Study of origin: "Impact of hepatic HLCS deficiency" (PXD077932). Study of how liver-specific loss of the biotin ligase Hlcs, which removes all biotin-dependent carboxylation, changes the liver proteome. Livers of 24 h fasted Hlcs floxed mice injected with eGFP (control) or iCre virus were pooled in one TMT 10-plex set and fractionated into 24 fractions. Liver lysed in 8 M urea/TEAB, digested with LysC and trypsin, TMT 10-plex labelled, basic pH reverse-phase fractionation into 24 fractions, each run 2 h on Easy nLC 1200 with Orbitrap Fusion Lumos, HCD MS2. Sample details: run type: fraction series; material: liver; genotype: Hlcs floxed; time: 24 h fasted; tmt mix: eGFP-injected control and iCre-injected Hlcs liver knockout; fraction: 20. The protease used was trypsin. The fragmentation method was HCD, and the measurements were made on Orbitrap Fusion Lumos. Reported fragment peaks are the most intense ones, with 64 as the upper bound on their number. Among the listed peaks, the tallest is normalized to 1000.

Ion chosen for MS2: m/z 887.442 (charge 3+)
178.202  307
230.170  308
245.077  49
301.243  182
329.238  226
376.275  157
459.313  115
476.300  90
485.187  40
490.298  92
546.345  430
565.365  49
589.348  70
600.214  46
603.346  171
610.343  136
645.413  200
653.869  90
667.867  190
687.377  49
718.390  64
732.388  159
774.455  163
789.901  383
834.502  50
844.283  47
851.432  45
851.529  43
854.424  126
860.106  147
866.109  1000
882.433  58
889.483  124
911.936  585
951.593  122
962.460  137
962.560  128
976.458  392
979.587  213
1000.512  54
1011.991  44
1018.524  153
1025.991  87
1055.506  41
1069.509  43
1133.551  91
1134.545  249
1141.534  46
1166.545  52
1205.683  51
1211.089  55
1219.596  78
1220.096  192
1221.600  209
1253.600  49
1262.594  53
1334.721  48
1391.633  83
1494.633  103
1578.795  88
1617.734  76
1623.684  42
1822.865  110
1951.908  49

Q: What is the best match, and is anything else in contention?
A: (tmt)-VPRPTAQPEEEDEDEVSM(ox)K(tmt)
Estimated confidence: almost certain, 99%

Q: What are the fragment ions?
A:
376.275	y1
610.343	y3
1166.545	y18^2
329.238	b1
851.529	b6
979.587	b7
490.298	b7^2
1205.683	b9
603.346	b9^2
1334.721	b10
667.867	b10^2
732.388	b11^2
1578.795	b12
789.901	b12^2
854.424	b13^2
1822.865	b14
911.936	b14^2
1951.908	b15
976.458	b15^2
1025.991	b16^2
1069.509	b17^2
459.313	y2-CH4SO
546.345	y3-CH4SO
645.413	y4-CH4SO
774.455	y5-CH4SO
889.483	y6-CH4SO
1018.524	y7-CH4SO
1133.551	y8-CH4SO
1262.594	y9-CH4SO
1391.633	y10-CH4SO
1617.734	y12-CH4SO
1134.545	y18-CH4SO^2
565.365	b3-NH3
834.502	b6-NH3
962.560	b7-NH3
301.243	a1
951.593	a7
866.109	parent-CH4SO^3
245.077	ED internal
485.187	PEEE internal
600.214	PEEED internal
230.170	tag ion

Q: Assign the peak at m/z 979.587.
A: Ion: b7. m/z: 979.587. Corresponds to the first 7 residues (VPRPTAQ), charge 1+.

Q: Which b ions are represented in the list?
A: b1, b6, b7, b9, b10, b11, b12, b13, b14, b15, b16 and b17.